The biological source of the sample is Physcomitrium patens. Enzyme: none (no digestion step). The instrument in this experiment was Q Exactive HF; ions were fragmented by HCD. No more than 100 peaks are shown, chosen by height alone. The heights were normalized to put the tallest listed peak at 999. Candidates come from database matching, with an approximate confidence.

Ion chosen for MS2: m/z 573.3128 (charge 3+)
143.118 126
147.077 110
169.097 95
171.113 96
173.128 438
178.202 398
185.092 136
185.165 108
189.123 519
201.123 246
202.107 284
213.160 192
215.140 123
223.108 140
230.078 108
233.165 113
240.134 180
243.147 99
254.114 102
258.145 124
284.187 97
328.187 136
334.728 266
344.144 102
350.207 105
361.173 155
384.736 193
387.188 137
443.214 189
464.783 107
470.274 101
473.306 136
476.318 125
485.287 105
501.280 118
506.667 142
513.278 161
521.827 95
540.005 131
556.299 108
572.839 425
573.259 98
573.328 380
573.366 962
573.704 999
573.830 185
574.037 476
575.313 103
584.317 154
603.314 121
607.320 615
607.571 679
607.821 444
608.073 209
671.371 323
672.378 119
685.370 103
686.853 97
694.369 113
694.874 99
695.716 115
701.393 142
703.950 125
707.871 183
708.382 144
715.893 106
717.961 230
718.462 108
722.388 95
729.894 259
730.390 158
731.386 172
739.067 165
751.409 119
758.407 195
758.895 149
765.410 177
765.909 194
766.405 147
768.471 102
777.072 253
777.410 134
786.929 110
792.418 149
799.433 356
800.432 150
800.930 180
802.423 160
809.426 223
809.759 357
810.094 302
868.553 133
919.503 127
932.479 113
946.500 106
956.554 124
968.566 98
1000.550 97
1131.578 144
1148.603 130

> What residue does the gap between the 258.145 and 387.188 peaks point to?
A difference of 129.043 is observed; it matches glutamate (E), residue mass 129.043.

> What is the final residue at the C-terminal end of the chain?
Valine [V].

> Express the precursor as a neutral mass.
1716.917 Da, i.e. (m/z − 1.00728) × 3.

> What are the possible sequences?
1. GSIEKGVQFANKQAAAV [firm, 99%]

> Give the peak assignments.
189.123 = y2 | 799.433 = b8 | 671.371 = b7 | 729.894 = b14^2 | 765.909 = b15^2+i | 240.134 = b3-H2O | 800.930 = b16^2 | 765.410 = b15^2 | 730.390 = b14^2+i | 800.432 = b8+i | 792.418 = b16-NH3^2 | 766.405 = b15^2+2i | 1131.578 = b11 | 701.393 = y7 | 387.188 = b4 | 919.503 = y9 | 258.145 = b3 | 672.378 = b7+i | 694.369 = b13^2 | 946.500 = b9 | 685.370 = b13-H2O^2 | 694.874 = b13^2+i | 171.113 = y2-H2O | 722.388 = y14-NH3^2

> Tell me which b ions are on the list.
b3, b4, b7, b8, b9, b11, b13, b14, b15 and b16.

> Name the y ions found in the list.
y2, y7 and y9.

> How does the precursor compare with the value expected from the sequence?
Error +0.4 ppm vs. calculated m/z 573.3126.

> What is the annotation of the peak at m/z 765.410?
Ion b15^2 is the peak at m/z 765.410: the first 15 residues (GSIEKGVQFANKQAA), charge 2+.